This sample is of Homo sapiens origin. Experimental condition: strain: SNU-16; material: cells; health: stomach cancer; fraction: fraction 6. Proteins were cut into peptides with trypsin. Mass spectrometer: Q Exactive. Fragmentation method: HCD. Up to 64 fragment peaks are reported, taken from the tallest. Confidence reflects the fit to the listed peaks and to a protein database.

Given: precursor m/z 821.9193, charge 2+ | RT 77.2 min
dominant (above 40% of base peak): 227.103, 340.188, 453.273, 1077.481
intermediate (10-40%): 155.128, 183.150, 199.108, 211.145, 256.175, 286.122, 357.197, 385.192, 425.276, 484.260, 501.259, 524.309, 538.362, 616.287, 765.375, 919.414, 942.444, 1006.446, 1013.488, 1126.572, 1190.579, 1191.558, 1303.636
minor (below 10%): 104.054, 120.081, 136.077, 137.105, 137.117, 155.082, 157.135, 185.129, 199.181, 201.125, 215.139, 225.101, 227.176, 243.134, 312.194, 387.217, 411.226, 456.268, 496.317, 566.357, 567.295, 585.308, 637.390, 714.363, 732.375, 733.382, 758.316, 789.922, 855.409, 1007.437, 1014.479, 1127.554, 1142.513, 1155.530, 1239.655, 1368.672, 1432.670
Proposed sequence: IPELLASGM(ox)VDNMTK(+8)
Estimated probability: 99%
Other candidates: -
Modified residues: oxidation on M9 and a heavy SILAC label on K15; Mass error: +2.6 ppm; Bond coverage: 12 of 14; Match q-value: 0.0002; Taxon: Homo sapiens; Measured neutral mass: 1641.824 Da
Assignments:
104.054	immonium M
137.117	y1-H2O
155.128	y1
157.135	int LA-CO
183.150	a2
185.129	int LA
199.108	int PE-CO
199.181	int LL-CO
211.145	b2
215.139	int EL-CO
227.103	int PE
227.176	int LL
243.134	int EL
256.175	y2
312.194	a3
340.188	b3
387.217	y3
425.276	a4
453.273	b4
501.259	y4
524.309	int PELLA
538.362	a5
566.357	b5
616.287	y5
637.390	b6
733.382	y14-CH4SO^2
765.375	y14^2
789.922	prec-CH4SO^2
855.409	y8-CH4SO
919.414	y8
942.444	y9-CH4SO
1006.446	y9
1013.488	y10-CH4SO
1077.481	y10
1126.572	y11-CH4SO
1190.579	y11
1239.655	y12-CH4SO
1303.636	y12